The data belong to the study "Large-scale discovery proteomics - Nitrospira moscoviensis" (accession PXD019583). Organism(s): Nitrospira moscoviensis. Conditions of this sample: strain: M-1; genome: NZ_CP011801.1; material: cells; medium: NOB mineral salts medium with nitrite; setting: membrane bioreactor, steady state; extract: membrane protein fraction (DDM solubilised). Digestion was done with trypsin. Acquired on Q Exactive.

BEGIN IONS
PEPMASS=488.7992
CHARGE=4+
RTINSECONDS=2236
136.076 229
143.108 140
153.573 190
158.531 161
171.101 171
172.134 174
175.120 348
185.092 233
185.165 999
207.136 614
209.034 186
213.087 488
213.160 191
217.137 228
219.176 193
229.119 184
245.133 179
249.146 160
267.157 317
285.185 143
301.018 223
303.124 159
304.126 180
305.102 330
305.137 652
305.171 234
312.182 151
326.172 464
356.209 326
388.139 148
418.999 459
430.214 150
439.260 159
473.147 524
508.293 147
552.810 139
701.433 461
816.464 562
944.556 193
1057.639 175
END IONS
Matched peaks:
- 185.17: a2
- 816.46: y7
- 326.17: IPD internal
- 701.43: y6
- 944.56: y8
- 213.16: b2
- 1057.64: y9
- 439.26: IPDL internal
Peptide: VIPDLIMLLKDGVLREK 90%
Modifications: none; Precursor error: +7.0 ppm; Intensity explained: 28%; Backbone bonds with an ion: 5 of 16; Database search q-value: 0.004; Protein match: HEAT repeat domain-containing protein (NITMOv2_4500, A0A0K2GJ22); Taxon: Nitrospira moscoviensis